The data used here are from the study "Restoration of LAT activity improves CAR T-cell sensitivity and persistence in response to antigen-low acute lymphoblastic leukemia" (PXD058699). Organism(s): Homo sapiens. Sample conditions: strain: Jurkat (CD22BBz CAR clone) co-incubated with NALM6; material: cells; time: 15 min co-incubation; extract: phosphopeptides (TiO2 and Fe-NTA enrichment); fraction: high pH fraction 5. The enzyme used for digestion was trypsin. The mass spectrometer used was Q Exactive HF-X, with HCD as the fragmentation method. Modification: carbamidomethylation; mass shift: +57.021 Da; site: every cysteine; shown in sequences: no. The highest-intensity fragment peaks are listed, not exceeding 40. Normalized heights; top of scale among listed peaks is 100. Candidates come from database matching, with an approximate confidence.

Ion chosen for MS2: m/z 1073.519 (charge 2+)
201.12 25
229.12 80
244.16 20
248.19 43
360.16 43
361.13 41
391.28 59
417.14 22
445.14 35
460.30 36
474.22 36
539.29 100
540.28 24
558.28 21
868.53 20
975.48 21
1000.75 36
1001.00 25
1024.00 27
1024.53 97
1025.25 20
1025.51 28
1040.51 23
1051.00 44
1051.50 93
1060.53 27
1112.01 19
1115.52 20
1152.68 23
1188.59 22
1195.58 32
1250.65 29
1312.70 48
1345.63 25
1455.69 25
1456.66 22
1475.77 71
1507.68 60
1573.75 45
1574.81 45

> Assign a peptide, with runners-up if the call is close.
1) SSGEIVYCGQVFEK[Label:2H(4)]S[Phospho]PLR[Label:13C(6)] | very strong

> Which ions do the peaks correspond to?
b4: 361.13
y3: 391.28
y4-98: 460.30
b5: 474.22
y4: 558.28
y7-98: 868.53
p-98(2+): 1024.53
y10-98: 1152.68
y10: 1250.65
y11-98: 1312.70
b13: 1456.66
y12-98: 1475.77
y12: 1573.75
y13-98: 1574.81